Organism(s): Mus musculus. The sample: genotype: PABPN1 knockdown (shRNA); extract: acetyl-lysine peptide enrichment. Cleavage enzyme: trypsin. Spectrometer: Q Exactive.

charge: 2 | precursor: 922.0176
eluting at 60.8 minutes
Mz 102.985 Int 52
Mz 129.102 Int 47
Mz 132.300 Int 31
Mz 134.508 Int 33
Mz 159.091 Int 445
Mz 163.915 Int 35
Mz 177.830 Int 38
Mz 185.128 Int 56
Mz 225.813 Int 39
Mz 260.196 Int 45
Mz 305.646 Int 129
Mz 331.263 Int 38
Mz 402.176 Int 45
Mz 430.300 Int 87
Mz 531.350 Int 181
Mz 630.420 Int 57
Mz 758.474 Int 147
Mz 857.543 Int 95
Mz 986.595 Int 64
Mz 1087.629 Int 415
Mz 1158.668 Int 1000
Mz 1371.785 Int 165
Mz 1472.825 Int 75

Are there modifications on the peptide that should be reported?
Yes, this peptide carries acetylation on K14.

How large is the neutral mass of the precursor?
With 1.00728 as the proton mass, (m/z − 1.00728) × 2 = 1842.021 Da.

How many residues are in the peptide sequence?
The peptide has 16 residues.

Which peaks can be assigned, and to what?
260.196 is y_2, 430.300 is y_3, 531.350 is y_4, 630.420 is y_5, 758.474 is y_6, 857.543 is y_7, 986.595 is y_8, 1087.629 is y_9, 1158.668 is y_10, 1371.785 is y_12, 1472.825 is y_13, 185.128 is b_2, 129.102 is y_1-H2O, 402.176 is internal WTN, 159.091 is immonium W

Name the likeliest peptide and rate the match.
LAWTNVATEVQVTK[+42.0106]LK - near certain

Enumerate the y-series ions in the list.
y2, y3, y4, y5, y6, y7, y8, y9, y10, y12 and y13.